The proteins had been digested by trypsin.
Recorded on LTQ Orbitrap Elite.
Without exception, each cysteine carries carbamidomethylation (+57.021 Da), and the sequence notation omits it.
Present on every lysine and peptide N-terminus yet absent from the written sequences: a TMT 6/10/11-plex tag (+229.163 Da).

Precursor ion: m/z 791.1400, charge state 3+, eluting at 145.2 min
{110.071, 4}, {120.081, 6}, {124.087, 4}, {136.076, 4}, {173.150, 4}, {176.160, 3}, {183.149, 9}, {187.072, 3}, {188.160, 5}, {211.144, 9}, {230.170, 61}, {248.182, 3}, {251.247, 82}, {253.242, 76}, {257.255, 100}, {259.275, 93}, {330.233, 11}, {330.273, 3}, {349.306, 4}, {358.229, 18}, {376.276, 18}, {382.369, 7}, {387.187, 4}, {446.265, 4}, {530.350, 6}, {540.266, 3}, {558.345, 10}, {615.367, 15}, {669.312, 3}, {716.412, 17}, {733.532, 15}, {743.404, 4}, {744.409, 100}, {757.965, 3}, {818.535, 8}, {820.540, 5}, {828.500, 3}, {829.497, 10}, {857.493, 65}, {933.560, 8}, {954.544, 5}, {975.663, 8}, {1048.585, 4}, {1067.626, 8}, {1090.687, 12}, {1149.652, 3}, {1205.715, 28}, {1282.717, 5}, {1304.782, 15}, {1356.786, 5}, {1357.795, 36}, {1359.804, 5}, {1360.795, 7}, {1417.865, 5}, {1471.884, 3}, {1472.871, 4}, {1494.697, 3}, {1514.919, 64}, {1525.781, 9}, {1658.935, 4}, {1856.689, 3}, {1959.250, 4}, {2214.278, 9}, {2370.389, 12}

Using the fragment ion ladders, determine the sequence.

Precursor m/z 791.1400 at 3+ works out to 2370.398 Da neutral mass.

Starting from water plus a proton (19.018), the y series reads from the C-terminus:
y1 376.276: +357.258 = K(+229.16)
y2 733.532: +357.256 = K(+229.16)
y4 975.663: +242.131 = a mass that would fit E + L/I
y5 1090.687: +115.024 = D
y6 1205.715: +115.028 = D
y7 1304.782: +99.067 = V
y8 1417.865: +113.083 = L/I
y9 1514.919: +97.054 = P
The last y ion falls 856.49 short of MH+, which corresponds to a stretch that the mass alone does not identify

Here is the b series, read from the N-terminus and starting from a proton (1.007):
b1 358.229: +357.222 = Q with the terminal +229.16
b3 558.345: +200.116 = a mass that would fit L/I + S, or T + V
b4 615.367: +57.022 = G
b5 744.409: +129.042 = E
b6 857.493: +113.084 = L/I
b7 954.544: +97.051 = P
b8 1067.626: +113.082 = L/I
b? 1525.781: +458.155 = a stretch that the mass alone does not identify
Taking water and the last b ion from MH+ leaves 827.61 = a stretch that the mass alone does not identify

The complement of y 975.663 lies 129.03 from b 1525.781: E
The complement of y 733.532 lies 113.10 from b 1525.781: L/I

So far the sequence reads Q<200.116>GELPLVDDELKK, with masses in place of the unread parts. Leu and Ile weigh the same, so both are written L.

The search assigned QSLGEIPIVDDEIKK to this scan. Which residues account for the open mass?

SL weighs 200.116, for the gap of 200.116.
Its calculated mass is 2370.398 Da, and the precursor gives 2370.398.

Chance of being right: 99%
Peak annotations: cleaved tag (230.170), a_1 (330.233), b_1 (358.229), y_1 (376.276), internal SLGE (387.187), a_3 (530.350), internal PIVDD (540.266), b_3 (558.345), b_4 (615.367), internal PIVDDE (669.312), a_5 (716.412), y_2 (733.532), b_5 (744.409), y_9^2 (757.965), a_6 (829.497), b_6 (857.493), b_7 (954.544), y_4 (975.663), b_8 (1067.626), y_5 (1090.687), y_6 (1205.715), y_7 (1304.782), y_8 (1417.865), y_9 (1514.919), b_12 (1525.781)